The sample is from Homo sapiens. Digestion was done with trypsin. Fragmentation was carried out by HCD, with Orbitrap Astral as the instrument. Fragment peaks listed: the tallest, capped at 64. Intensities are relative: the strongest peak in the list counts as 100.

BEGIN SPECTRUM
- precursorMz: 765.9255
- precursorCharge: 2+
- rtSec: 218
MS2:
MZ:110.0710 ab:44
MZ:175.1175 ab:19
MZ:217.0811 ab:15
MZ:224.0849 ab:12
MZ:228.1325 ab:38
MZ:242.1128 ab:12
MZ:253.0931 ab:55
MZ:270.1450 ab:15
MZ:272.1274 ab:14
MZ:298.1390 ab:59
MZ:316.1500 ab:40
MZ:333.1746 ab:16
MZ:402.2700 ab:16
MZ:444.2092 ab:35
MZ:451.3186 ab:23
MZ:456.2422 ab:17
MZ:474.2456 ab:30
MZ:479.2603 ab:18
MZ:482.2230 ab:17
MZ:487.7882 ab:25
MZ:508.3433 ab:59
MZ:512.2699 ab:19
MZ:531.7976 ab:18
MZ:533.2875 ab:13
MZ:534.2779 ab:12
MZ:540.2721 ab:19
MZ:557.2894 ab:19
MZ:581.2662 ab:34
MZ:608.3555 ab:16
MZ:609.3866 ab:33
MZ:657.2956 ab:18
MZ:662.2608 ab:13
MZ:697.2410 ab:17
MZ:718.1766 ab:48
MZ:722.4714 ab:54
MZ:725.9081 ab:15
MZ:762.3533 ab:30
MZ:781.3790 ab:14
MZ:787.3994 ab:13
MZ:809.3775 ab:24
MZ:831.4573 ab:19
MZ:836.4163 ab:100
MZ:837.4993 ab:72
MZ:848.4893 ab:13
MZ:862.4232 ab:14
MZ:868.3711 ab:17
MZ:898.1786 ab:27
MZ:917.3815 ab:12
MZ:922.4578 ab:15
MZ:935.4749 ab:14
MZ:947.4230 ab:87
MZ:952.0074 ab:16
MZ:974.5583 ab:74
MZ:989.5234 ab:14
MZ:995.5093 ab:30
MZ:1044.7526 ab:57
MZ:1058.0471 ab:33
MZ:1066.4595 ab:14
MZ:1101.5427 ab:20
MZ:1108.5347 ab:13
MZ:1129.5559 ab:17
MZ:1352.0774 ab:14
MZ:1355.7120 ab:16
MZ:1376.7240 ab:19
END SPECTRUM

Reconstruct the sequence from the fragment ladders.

The neutral mass of the precursor (m/z 765.9255, 2+) is 1529.836 Da.

y fragments, read from the C-terminus, starting with one water and one proton (19.018):
y1 451.3186: +432.3008 = K(+304.21)
y2 508.3433: +57.0247 = G
y3 609.3866: +101.0433 = T
y4 722.4714: +113.0848 = L/I
y5 837.4993: +115.0279 = D
y6 974.5583: +137.0590 = H
How far from the last y ion to MH+? 556.29 = residues left unassigned

b series, N-terminal end first, starting from the mass of a proton (1.007):
b2 217.0811: +216.0738 = a gap, perhaps D + T, or E + S
b3 316.1500: +99.0689 = V
b4 444.2092: +128.0592 = Q
b5 557.2894: +113.0802 = L/I
b7 809.3775: +252.0881 = a gap, perhaps D + H
b8 922.4578: +113.0803 = L/I
End of the b ladder to MH+ - H2O: 590.38 = residues left unassigned

The steps fix [gap 216.0738]VQLHDLTGK[TMTpro], where a mass stands for residues that they leave open. L = Leu or Ile.

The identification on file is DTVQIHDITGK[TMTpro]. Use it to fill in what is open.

216.0738 Da is DT, whose residues add up to 216.075.
Calculated mass 1529.837 Da; observed 1529.836 Da.

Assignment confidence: 99%
Peak labels:
y6	974.5583
y5	837.4993
b3-H2O	298.1390
y2	508.3433
y4	722.4714
imm H	110.0710
b3	316.1500
b4	444.2092
y3	609.3866
y6++	487.7882
b7	809.3775
y1	451.3186
b5-NH3	540.2721
b5	557.2894
int IHDI	479.2603
y8++	608.3555
b8	922.4578
b2	217.0811
a7	781.3790